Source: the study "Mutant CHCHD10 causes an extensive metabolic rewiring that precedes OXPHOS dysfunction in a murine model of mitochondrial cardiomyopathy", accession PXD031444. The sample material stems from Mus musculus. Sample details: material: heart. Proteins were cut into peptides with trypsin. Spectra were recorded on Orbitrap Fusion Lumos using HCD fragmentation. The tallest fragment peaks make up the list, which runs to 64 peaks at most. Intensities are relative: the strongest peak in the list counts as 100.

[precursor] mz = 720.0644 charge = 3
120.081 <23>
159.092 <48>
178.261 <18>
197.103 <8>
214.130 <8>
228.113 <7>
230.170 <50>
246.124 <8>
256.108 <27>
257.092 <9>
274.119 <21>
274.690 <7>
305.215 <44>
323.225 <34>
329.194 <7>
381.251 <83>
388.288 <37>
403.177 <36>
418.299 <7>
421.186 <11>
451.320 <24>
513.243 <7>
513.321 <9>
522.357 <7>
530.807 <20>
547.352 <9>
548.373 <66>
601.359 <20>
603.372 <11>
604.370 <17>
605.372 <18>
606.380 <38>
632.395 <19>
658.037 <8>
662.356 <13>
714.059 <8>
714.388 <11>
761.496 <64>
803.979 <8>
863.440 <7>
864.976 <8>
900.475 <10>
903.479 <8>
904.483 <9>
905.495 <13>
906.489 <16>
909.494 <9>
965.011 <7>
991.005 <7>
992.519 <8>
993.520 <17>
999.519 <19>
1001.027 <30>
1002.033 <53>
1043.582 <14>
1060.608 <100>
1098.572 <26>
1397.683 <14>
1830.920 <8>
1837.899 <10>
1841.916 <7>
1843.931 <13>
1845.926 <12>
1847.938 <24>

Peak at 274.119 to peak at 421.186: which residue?
The interval measures 147.067 and matches phenylalanine (F), residue mass 147.068.

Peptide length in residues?
13 amino acid residues.

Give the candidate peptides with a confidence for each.
WSFMNK[+304.2071]PSDGRPK[+304.2071] (near certain)

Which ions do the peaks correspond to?
451.320: y(1) | 548.373: y(2) | 274.690: y(2)^2+ | 761.496: y(4) | 381.251: y(4)^2+ | 1060.608: y(7) | 530.807: y(7)^2+ | 803.979: y(9)^2+ | 658.037: y(12)^3+ | 274.119: b(2) | 421.186: b(3) | 1098.572: b(6) | 1397.683: b(9) | 1043.582: y(7)-NH3 | 256.108: b(2)-H2O | 403.177: b(3)-H2O | 246.124: a(2) | 714.059: precursor-H2O^3+ | 714.388: precursor-NH3^3+ | 214.130: internal-GR | 513.243: internal-PSDGR | 547.352: internal-NK[+304.2071] | 120.081: imm. F | 159.092: imm. W | 305.215: intact tag